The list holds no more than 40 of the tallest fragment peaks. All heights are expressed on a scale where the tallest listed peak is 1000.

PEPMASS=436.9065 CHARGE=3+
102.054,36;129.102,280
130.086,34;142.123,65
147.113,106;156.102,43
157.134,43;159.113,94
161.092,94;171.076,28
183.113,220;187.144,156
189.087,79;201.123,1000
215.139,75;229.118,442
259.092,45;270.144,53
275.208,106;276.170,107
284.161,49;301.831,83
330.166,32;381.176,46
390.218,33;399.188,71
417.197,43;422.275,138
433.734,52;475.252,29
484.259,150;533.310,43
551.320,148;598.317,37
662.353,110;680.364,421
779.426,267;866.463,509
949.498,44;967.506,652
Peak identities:
147.113: y1
275.208: y2
422.275: y3
551.320: y4
680.364: y5
779.426: y6
390.218: y6²⁺
866.463: y7
433.734: y7²⁺
967.506: y8
484.259: y8²⁺
598.317: y10²⁺
229.118: b2
129.102: y1-H2O
130.086: y1-NH3
533.310: y4-H2O
662.353: y5-H2O
949.498: y8-H2O
475.252: y8-H2O²⁺
201.123: a2
161.092: TS-CO internal
171.076: TS-H2O internal
187.144: IT-CO internal
189.087: TS internal
215.139: IT internal
259.092: EE internal
276.170: FK internal
330.166: DIT internal
417.197: DITS internal
102.054: imm(E)
Candidates:
- LDITSVEEFKK [secure, 99%]
Mass error: +0.3 ppm
Intensity explained: 87%
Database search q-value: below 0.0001
From protein: T-complex protein 1 subunit epsilon (SMACR_06155, A0A8S8ZFU0)
Residues: 271-281
Organism: Sordaria macrospora

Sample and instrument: Species sampled: Sordaria macrospora. The proteins had been digested by trypsin.